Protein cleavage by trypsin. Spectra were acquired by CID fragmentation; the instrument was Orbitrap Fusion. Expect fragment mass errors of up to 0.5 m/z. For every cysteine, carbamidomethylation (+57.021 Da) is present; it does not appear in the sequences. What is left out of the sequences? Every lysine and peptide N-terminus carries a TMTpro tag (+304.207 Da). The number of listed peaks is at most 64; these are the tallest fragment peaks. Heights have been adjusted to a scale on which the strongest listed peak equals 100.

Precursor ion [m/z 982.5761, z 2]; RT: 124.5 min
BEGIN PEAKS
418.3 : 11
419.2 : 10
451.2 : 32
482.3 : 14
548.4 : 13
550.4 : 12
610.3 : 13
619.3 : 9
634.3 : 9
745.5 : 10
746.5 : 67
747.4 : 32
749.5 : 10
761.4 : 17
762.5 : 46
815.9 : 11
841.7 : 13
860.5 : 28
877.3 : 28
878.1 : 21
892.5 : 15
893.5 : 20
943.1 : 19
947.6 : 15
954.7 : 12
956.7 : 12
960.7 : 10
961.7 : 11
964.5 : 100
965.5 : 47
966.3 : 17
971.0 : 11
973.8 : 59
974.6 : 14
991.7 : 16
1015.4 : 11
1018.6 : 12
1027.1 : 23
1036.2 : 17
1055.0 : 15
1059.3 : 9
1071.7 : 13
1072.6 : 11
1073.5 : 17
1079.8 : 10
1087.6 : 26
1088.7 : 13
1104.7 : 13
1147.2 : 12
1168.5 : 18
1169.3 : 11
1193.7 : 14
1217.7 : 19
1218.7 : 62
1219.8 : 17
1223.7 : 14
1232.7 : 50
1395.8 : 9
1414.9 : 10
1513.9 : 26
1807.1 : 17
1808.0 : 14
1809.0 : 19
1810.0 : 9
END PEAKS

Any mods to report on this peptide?
Modifications to report: none.

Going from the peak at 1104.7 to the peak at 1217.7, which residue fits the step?
It works out to 113.0, which fits leucine or isoleucine (L/I) (residue mass 113.1).

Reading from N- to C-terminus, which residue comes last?
Lysine (K).

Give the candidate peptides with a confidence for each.
ENAQLLNMPVVK
Match confidence: near certain

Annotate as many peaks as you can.
  451.2 y1
  550.4 y2
  746.5 y4
  991.7 y6
  1104.7 y7
  1217.7 y8
  548.4 b2
  619.3 b3
  860.5 b5
  1087.6 b7
  1218.7 b8
  1414.9 b10
  1513.9 b11
  973.8 parent-H2O²⁺
  1088.7 b7 iso1
  1219.8 b8 iso1